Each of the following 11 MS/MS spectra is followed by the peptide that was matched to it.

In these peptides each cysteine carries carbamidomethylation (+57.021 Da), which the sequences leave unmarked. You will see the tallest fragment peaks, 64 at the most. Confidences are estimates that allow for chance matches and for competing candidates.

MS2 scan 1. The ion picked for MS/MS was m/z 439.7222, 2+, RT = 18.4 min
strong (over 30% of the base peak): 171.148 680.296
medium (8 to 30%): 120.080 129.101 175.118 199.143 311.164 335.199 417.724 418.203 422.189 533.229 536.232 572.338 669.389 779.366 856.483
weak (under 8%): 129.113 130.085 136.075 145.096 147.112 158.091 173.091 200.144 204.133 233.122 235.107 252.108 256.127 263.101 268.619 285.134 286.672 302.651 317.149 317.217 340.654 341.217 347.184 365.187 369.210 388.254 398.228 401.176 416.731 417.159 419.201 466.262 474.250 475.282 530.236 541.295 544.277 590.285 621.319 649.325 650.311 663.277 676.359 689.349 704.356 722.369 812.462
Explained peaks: F immonium = 120.08; R immonium = 129.11; y1-NH3+ = 158.09; a2+ = 171.15; y1+ = 175.12; b2+ = 199.14; b2+ isotope = 200.14; internal FD-CO = 235.11; internal FD = 263.10; y5++ = 340.65; y3-NH3+ = 401.18; y3+ = 418.20; y4+ = 533.23; y5+ = 680.30; y6+ = 779.37
Best candidate: VVFDNER
Estimated probability: 0.99
Precursor neutral mass: 877.430 Da
Stretches of unproven order: N5-E6

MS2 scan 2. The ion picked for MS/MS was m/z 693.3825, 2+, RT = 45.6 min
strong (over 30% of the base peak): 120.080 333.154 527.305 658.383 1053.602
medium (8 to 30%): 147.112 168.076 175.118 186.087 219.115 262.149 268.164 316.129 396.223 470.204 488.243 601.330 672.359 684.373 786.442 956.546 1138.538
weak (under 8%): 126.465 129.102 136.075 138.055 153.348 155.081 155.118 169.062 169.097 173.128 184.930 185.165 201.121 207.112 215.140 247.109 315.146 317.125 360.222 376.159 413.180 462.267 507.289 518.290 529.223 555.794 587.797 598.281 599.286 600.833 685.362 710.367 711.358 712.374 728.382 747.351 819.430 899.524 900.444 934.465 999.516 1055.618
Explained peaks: F immonium = 120.08; internal PG = 155.08; b2-H2O+ = 168.08; b2-NH3+ = 169.06; internal SL-CO = 173.13; y1+ = 175.12; b2+ = 186.09; internal SL = 201.12; y2+ = 262.15; internal PGL = 268.16; b3-H2O+ = 315.15; b3-NH3+ = 316.13; b3+ = 333.15; internal PGLQ = 396.22; b4-NH3+ = 413.18; y4+ = 462.27; b5-NH3+ = 470.20; y10++ = 527.31; y11++ = 600.83; y11++ isotope = 601.33; y6+ = 658.38; p-H2O++ = 684.37; b7-H2O+ = 710.37; y7+ = 786.44; y8+ = 899.52; y9+ = 956.55; y10+ = 1053.60
Best candidate: QGFPGLQPVSLSR
Estimated probability: 0.99
Precursor neutral mass: 1384.750 Da
Stretches of unproven order: Q1-G2, P8-V9, S10-L11

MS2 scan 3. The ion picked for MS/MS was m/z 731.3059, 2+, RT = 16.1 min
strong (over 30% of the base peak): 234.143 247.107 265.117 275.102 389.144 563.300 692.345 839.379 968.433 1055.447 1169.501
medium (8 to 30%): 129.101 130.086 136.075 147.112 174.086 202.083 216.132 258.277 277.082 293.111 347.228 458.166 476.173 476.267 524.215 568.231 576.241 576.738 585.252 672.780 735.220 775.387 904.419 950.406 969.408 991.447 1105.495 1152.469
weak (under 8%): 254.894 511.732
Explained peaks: y1-H2O+ = 129.10; y1-NH3+ = 130.09; Y immonium = 136.08; y1+ = 147.11; internal NS-CO = 174.09; internal NS = 202.08; y2-H2O+ = 216.13; y2+ = 234.14; a2+ = 265.12; b2-H2O+ = 275.10; internal EM[Oxidation] = 277.08; b2+ = 293.11; y3+ = 347.23; b3-H2O+ = 389.14; b4-H2O+ = 476.17; y4+ = 476.27; y5+ = 563.30; y10-H2O++ = 576.24; y10-NH3++ = 576.74; y10++ = 585.25; y6+ = 692.35; y7+ = 839.38; y8-CH4SO+ = 904.42; y8-H2O+ = 950.41; y8+ = 968.43; y9+ = 1055.45; y10-CH4SO+ = 1105.50; y10-NH3+ = 1152.47; y10+ = 1169.50
Best candidate: EYNSEM[Oxidation]ESELSK
Estimated probability: 0.99
Precursor neutral mass: 1460.597 Da
Stretches of unproven order: E1-Y2

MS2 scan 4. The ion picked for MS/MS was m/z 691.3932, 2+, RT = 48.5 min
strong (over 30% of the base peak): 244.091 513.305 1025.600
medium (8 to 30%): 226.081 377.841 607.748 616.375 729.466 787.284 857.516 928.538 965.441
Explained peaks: b2-H2O+ = 226.08; b2+ = 244.09; y9++ = 513.31; y5+ = 616.38; y7+ = 857.52; y9+ = 1025.60
Best candidate: ENLPAQLTQIVR
Estimated probability: 0.90
Precursor neutral mass: 1380.772 Da
Stretches of unproven order: E1-N2, P4-A5, Q6-L7, T8-R12

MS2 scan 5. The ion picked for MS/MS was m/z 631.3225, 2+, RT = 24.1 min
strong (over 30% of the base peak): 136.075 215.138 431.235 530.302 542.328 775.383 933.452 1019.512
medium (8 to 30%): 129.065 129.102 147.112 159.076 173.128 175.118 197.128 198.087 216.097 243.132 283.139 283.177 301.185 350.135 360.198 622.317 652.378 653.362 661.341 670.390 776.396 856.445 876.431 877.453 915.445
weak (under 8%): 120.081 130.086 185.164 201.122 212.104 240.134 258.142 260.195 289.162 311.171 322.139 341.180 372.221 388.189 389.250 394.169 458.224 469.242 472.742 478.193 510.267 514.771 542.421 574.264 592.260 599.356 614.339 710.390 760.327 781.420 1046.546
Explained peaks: b2+ = 129.07; internal GT = 159.08; internal SL-CO = 173.13; y1+ = 175.12; b3-H2O+ = 198.09; internal SL = 201.12; b3+ = 216.10; internal GSL-H2O = 240.13; internal GSL = 258.14; y2+ = 289.16; b4-H2O+ = 311.17; y3+ = 360.20; y4+ = 431.24; y9-H2O++ = 458.22; b6-H2O+ = 469.24; y10-H2O++ = 514.77; y5+ = 530.30; p-H2O++ = 622.32; y6+ = 661.34; y7+ = 775.38; y8+ = 876.43; y9-H2O+ = 915.45; y9+ = 933.45; y10+ = 1046.55
Best candidate: AGSLGTNMVAANR
Estimated probability: 0.99
Precursor neutral mass: 1260.630 Da
Stretches of unproven order: A1-G2

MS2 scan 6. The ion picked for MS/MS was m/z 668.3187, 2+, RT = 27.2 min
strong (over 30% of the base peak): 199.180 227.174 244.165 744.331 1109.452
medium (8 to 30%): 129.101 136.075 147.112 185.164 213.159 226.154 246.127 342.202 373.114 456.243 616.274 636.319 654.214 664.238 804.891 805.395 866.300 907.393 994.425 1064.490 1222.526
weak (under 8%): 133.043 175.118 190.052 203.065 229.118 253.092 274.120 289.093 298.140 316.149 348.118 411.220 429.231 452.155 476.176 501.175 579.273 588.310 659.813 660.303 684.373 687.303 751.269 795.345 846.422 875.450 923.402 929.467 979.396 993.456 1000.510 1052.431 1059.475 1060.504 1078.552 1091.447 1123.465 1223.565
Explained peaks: y1-H2O+ = 129.10; C(cam) immonium = 133.04; Y immonium = 136.08; y1+ = 147.11; a2+ = 199.18; internal DS = 203.07; y2-H2O+ = 226.15; b2+ = 227.17; internal LD = 229.12; y2+ = 244.17; internal GAC = 289.09; internal LDS-H2O = 298.14; internal LDS = 316.15; b3+ = 342.20; internal CPD = 373.11; b4-H2O+ = 411.22; b4+ = 429.23; internal YGAC = 452.16; y4+ = 456.24; y5+ = 616.27; y7+ = 744.33; y8+ = 907.39; y9+ = 994.43; y10-H2O+ = 1091.45; y10+ = 1109.45; y11+ = 1222.53
Best candidate: LLDSYGACPDPK
Estimated probability: 0.99
Precursor neutral mass: 1334.623 Da
Stretches of unproven order: G6-A7, P9-D10

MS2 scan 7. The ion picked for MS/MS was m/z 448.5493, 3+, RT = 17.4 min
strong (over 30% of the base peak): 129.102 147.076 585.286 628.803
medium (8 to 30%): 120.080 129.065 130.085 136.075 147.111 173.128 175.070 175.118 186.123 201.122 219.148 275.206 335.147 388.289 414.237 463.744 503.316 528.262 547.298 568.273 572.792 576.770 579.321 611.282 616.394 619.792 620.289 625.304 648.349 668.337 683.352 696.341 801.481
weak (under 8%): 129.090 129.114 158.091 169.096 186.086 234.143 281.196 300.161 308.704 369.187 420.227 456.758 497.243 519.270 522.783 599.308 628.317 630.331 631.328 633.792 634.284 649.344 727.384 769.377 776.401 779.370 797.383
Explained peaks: F immonium = 120.08; R immonium = 129.11; Y immonium = 136.08; a2+ = 147.08; y1-NH3+ = 158.09; b2+ = 175.07; y1+ = 175.12; y6++ = 420.23; y7++ = 463.74; y8++ = 528.26; y9-NH3++ = 576.77; y9++ = 585.29; y10-H2O++ = 619.79; y10-NH3++ = 620.29; y10++ = 628.80; y5+ = 683.35
Best candidate: SSNESRPTFYR
Estimated probability: 0.99
Precursor neutral mass: 1342.626 Da
Stretches of unproven order: P7-Y10

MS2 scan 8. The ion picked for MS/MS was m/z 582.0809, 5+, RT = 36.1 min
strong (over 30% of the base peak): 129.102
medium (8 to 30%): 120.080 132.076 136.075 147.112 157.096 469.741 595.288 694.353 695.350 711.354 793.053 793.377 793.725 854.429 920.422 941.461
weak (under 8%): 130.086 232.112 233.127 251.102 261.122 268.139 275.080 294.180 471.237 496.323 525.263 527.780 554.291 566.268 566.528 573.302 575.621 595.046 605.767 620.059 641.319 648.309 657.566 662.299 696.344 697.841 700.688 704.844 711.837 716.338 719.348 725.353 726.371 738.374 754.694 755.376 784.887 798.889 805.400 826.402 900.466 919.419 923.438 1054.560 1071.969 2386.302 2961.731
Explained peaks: a2+ = 129.10; y1-NH3+ = 130.09; Y immonium = 136.08; y1+ = 147.11; b2+ = 157.10; internal PY-CO = 233.13; internal PY = 261.12; internal NC = 275.08; y9++ = 471.24; y4+ = 496.32; y10++ = 527.78; y6+ = 726.37; y21+++ = 793.05; y8+ = 854.43; y9+ = 941.46; y10+ = 1054.56
Best candidate: GVNCVDYYHGGEKPYIISGADDHLVK
Estimated probability: 0.90
Precursor neutral mass: 2905.368 Da
Stretches of unproven order: G1-V2, N3-V5, D6-I16, G19-A20, H23-V25

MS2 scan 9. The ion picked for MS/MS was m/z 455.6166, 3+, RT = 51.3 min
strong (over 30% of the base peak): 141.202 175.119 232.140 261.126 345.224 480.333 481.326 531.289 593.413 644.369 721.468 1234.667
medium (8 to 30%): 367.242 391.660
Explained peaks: y1+ = 175.12; b3+ = 367.24; b4+ = 480.33; y4+ = 531.29; b5+ = 593.41; y5+ = 644.37; b6+ = 721.47
Best candidate: RPLILQLIQDR
Estimated probability: 0.99
Precursor neutral mass: 1363.828 Da
Stretches of unproven order: R1-L3, I8-D10

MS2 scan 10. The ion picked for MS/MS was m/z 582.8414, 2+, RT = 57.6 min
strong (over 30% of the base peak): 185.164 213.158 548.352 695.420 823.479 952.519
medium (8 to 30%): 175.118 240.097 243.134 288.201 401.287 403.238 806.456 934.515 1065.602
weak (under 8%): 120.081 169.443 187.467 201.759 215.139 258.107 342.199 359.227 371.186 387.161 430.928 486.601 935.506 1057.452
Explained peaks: F immonium = 120.08; y1+ = 175.12; a2+ = 185.16; b2+ = 213.16; internal LE-CO = 215.14; internal EQ-H2O = 240.10; internal LE = 243.13; internal EQ = 258.11; y2+ = 288.20; b3+ = 342.20; y3+ = 401.29; y4+ = 548.35; y5+ = 695.42; y6-NH3+ = 806.46; y6+ = 823.48; y7-H2O+ = 934.52; y7+ = 952.52; y8+ = 1065.60
Best candidate: VLEQFFILR
Estimated probability: 0.99
Precursor neutral mass: 1163.668 Da
Stretches of unproven order: none

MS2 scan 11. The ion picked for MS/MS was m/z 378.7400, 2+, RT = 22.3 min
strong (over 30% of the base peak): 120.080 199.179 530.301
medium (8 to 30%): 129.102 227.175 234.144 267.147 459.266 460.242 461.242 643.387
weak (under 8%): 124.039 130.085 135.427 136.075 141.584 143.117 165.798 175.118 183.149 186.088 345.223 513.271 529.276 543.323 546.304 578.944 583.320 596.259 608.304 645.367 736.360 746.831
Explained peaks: y1+ = 175.12; internal AN = 186.09; a2+ = 199.18; b2+ = 227.18; y3+ = 345.22; y4+ = 459.27; y5+ = 530.30; y6+ = 643.39
Best candidate: IIANIGR
Estimated probability: 0.98
Precursor neutral mass: 755.465 Da
Stretches of unproven order: I5-G6

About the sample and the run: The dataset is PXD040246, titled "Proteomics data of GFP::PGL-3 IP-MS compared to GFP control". organism=Caenorhabditis elegans. Sample conditions: material: embryos; treatment: heat stress (26 °C); extract: GFP-Trap immunoprecipitation. Enzyme used for proteolysis: trypsin. Acquisition: HCD on Orbitrap Exploris 480.